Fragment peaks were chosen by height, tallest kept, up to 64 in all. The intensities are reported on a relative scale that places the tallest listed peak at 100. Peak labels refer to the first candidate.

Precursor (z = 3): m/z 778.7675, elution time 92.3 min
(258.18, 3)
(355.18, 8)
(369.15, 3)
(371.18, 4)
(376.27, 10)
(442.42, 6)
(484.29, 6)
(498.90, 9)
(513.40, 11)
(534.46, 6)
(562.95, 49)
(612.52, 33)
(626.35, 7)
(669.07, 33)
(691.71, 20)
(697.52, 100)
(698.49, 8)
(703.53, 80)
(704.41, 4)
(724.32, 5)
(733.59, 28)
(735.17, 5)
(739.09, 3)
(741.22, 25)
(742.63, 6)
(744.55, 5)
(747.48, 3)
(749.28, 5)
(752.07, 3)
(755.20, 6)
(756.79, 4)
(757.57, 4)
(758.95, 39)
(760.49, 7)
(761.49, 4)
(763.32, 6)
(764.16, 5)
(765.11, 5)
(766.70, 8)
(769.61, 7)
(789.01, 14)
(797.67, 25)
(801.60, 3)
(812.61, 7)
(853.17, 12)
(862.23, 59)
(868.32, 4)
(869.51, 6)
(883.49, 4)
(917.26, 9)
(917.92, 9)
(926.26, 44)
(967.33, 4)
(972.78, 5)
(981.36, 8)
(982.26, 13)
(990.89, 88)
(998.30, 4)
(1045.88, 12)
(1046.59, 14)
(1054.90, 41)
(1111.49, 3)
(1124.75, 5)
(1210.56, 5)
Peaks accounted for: y1 376.27, y2 513.40, y3 626.35, y5 812.61, y6 883.49, y6²⁺ 442.42, y7²⁺ 498.90, y8²⁺ 534.46, y9 1124.75, y9²⁺ 562.95, y10²⁺ 612.52, y11²⁺ 669.07, y12²⁺ 733.59, y14²⁺ 862.23, y15²⁺ 926.26, y16²⁺ 990.89, y17²⁺ 1054.90, y17³⁺ 703.53, b3 355.18, b4 484.29, b7 869.51, b9 1111.49, b10 1210.56, y14-H2O²⁺ 853.17, y15-H2O²⁺ 917.26, y13²⁺ or b15²⁺ 797.67, y17-H2O²⁺ or y17-NH3²⁺ 1045.88
Peptide call: LIQEQEQELVGALAADLHK(+229.16) (99%)
Modified residues: a TMT 6/10/11-plex tag on K19; Formula: C100[13C]4H173N26[15N]O33; Calculated mass: 2333.2794 Da; Mass error: +0.6 ppm; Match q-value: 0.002; Protein match: Aldehyde dehydrogenase, dimeric NADP-preferring (ALDH3A1, P30838); Location: 36-54

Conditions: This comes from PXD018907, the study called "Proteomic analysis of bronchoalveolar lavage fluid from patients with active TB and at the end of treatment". Species of origin: Homo sapiens. BALF supernatant filtered, concentrated, albumin/IgG depleted, acetone precipitated, FASP trypsin digestion, TMT 10-plex labelling, pooled, C18 StageTip high-pH fractionation (10 fractions); nanoLC C18, Orbitrap Fusion Lumos, positive DDA SPS-MS3. Recorded for this sample: material: bronchoalveolar lavage fluid supernatant; mixed groups: active TB pretreatment and end of treatment in one TMT set; extract: albumin and IgG depleted, C18 StageTip fractionated peptides; fraction: fraction 3. The protease here was trypsin. Instrument: Orbitrap Fusion Lumos (fragmentation by CID). The fragment scans are low resolution (about ±0.5 m/z).